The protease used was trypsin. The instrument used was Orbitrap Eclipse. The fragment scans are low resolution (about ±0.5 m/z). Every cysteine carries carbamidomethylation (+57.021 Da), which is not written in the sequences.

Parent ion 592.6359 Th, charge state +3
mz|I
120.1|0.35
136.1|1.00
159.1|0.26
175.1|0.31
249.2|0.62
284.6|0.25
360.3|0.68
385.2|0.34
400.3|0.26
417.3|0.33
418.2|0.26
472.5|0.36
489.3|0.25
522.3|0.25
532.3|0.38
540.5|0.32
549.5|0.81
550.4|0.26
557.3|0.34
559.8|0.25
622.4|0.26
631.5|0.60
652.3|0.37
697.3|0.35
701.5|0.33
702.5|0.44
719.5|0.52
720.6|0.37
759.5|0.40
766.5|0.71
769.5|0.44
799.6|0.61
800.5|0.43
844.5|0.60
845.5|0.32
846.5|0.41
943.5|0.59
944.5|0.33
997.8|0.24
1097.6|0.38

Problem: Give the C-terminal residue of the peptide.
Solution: Arginine [R].

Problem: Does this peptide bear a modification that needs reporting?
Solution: No reportable modification.

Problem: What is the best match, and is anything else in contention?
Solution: LYPFGTPGPSGAVDELR (confidence 99%)

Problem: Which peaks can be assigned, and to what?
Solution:
136.1 imm(Y)
549.5 y11++
249.2 a2
631.5 y5
943.5 y9
702.5 y6
846.5 y8
759.5 y7
532.3 y4
1097.6 y11
472.5 y9++
120.1 imm(F)
417.3 y3
944.5 y9 isotope
175.1 y1
400.3 y3-NH3

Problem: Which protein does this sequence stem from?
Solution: Glucose-6-phosphate 1-dehydrogenase (TGME49_294200, A0A125YWK7), residues 512 to 528.

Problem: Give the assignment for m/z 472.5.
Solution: m/z: 472.5 | Ion: y9++ | Description: the last 9 residues (PSGAVDELR), charge 2+

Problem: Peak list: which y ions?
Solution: y1, y3, y4, y5, y6, y7, y8, y9 and y11.